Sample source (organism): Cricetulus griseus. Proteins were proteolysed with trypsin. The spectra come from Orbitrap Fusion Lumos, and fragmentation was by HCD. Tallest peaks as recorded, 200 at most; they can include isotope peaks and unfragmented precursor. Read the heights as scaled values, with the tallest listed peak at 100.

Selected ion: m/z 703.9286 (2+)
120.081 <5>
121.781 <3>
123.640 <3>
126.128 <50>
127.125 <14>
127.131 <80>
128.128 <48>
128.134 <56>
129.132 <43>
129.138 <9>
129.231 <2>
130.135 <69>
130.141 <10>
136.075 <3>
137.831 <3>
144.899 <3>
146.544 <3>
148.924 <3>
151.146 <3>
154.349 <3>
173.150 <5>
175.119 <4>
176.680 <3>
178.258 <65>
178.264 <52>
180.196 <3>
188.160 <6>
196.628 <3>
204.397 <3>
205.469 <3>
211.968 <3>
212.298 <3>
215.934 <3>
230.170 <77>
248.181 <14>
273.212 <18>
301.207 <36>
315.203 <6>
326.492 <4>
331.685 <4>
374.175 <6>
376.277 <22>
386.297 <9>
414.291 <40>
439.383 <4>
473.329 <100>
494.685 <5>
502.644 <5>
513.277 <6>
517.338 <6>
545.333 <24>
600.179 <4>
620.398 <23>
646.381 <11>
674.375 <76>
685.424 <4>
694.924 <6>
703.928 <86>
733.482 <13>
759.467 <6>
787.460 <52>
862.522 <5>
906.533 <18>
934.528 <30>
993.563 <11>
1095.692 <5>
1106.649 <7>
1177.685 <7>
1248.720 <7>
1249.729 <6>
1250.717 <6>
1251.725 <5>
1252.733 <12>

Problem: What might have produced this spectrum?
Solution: [TMT6plex]-ALMELFPK[TMT6plex] (high, 99%)

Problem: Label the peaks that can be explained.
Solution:
mz,ion
473.329,y2
703.928,precursor(2+)
127.131,reporter
230.170,cleaved tag
674.375,b4
130.135,reporter
128.134,reporter
787.460,b5
126.128,reporter
128.128,reporter
129.132,reporter
414.291,b2
301.207,b1
934.528,b6
545.333,b3
620.398,y3
376.277,y1
273.212,a1
906.533,a6
127.125,reporter
733.482,y4
646.381,a4
993.563,y6
130.141,reporter
129.138,reporter
386.297,a2
1106.649,y7
759.467,a5
374.175,int(LME)
517.338,a3
694.924,precursor-18(2+)
120.081,immonium F
862.522,y5

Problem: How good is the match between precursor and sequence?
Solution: Against the calculated m/z of 703.9277, the error is +1.2 ppm.

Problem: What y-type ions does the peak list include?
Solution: y1, y2, y3, y4, y5, y6 and y7.

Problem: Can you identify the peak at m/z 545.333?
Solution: What appears at m/z 545.333 is b3, namely the first 3 residues (ALM), charge 1+.